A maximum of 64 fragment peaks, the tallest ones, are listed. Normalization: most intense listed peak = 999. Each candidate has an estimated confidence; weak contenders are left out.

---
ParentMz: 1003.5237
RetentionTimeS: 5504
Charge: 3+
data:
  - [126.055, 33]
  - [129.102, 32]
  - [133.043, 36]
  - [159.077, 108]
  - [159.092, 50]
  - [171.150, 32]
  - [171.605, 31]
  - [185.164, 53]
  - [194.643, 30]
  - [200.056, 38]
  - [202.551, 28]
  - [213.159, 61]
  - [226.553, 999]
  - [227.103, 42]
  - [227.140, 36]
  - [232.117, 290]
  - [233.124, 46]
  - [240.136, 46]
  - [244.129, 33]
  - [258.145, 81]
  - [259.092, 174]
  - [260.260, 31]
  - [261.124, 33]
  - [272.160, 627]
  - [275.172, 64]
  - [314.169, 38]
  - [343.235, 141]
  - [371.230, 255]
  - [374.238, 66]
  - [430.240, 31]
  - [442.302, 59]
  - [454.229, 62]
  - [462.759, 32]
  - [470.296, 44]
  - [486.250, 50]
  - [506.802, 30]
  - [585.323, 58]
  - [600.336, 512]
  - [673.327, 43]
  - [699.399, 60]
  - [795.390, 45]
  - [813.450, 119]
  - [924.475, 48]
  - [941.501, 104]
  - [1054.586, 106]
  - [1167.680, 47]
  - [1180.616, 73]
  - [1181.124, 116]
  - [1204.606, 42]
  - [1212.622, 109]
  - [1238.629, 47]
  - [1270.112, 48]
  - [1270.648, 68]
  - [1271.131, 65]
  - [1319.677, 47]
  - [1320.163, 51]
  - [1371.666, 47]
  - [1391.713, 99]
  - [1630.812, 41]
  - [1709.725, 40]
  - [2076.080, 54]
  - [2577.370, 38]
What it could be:
#1 TGLVVDPYFSATKM(+15.99)EWLIQNVPEVQK, 0.99
PTMs: oxidation on M14
Molecular formula: C138H214N32O41S
Error: +4.2 ppm
Share of listed intensity explained: 55%
Source protein: ATP:glycerol 3-phosphotransferase (Ferpe_0208, H9UA16)
Location: 123-148
Measured neutral mass: 3007.549 Da
Order not shown by the fragments: T1-G2, P7-W16, P22-E23, Q25-K26
Marked peaks: 275.172 is y2; 374.238 is y3; 600.336 is y5; 699.399 is y6; 813.450 is y7; 941.501 is y8; 1054.586 is y9; 1167.680 is y10; 1212.622 is y20++; 1270.112 is y21++; 1319.677 is y22++; 159.077 is b2; 272.160 is b3; 371.230 is b4; 470.296 is b5; 585.323 is b6; 129.102 is y1-H2O; 258.145 is y2-NH3; 486.250 is y4-NH3; 924.475 is y8-NH3; 1180.616 is y20-CH4SO++; 343.235 is a4; 442.302 is a5; 185.164 is int LV-CO; 213.159 is int LV; 227.103 is int PE; 261.124 is int PY; 314.169 is int VVD; 454.229 is int PEVQ; 159.092 is imm(W); 1181.124 is y20-CH4SO++ iso1

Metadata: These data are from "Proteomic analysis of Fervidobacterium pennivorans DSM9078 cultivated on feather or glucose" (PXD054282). The biological material was derived from Fervidobacterium pennivorans DSM 9078. Proteins were extracted by bead-beating, briefly run into SDS-PAGE as a single band, alkylated and digested with trypsin. Peptides were analysed on an Orbitrap Exploris 480 in data-dependent mode and quantified by spectral counting. Conditions of this sample: strain: DSM 9078; genome: CP003260. Proteins were subjected to digestion with trypsin. Measurements were performed with Orbitrap Exploris 480 as the instrument.